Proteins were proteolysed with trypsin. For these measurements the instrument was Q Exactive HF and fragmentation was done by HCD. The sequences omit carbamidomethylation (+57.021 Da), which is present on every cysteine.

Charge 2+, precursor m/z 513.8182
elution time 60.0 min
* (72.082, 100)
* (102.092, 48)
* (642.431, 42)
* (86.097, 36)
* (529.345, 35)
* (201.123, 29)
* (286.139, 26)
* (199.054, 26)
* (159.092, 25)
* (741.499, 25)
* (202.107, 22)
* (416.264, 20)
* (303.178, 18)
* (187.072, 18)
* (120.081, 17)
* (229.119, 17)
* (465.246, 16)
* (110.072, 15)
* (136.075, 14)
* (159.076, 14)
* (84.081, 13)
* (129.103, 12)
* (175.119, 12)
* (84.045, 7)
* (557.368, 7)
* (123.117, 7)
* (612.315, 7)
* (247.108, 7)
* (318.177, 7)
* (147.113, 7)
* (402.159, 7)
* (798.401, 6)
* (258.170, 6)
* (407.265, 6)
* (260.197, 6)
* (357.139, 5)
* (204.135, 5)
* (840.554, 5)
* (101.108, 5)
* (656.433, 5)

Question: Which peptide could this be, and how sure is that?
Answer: ADVVLLLGAR
Confidence: confident, 99%

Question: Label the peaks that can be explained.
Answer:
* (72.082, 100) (Imm-V)
* (102.092, 48) (unassigned)
* (642.431, 42) (y(6))
* (86.097, 36) (Imm-L/I)
* (529.345, 35) (y(5))
* (201.123, 29) (unassigned)
* (286.139, 26) (b(3))
* (199.054, 26) (unassigned)
* (159.092, 25) (unassigned)
* (741.499, 25) (y(7))
* (202.107, 22) (unassigned)
* (416.264, 20) (y(4))
* (303.178, 18) (y(3))
* (187.072, 18) (b(2))
* (120.081, 17) (unassigned)
* (229.119, 17) (unassigned)
* (465.246, 16) (unassigned)
* (110.072, 15) (unassigned)
* (136.075, 14) (unassigned)
* (159.076, 14) (a(2))
* (84.081, 13) (unassigned)
* (129.103, 12) (unassigned)
* (175.119, 12) (y(1))
* (84.045, 7) (unassigned)
* (557.368, 7) (unassigned)
* (123.117, 7) (unassigned)
* (612.315, 7) (unassigned)
* (247.108, 7) (unassigned)
* (318.177, 7) (unassigned)
* (147.113, 7) (unassigned)
* (402.159, 7) (unassigned)
* (798.401, 6) (unassigned)
* (258.170, 6) (unassigned)
* (407.265, 6) (unassigned)
* (260.197, 6) (unassigned)
* (357.139, 5) (unassigned)
* (204.135, 5) (unassigned)
* (840.554, 5) (y(8))
* (101.108, 5) (unassigned)
* (656.433, 5) (unassigned)

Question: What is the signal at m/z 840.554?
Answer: The peak at m/z 840.554 belongs to y(8), i.e. the last 8 residues (VVLLLGAR), charge 1+.

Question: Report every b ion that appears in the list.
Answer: b2 and b3.

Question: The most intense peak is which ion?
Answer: At m/z 72.082: Imm-V, corresponding to the immonium ion of valine.

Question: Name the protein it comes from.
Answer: 2-hydroxyacyl-CoA lyase (Hacl, Q7K3B7), residues 263 to 272.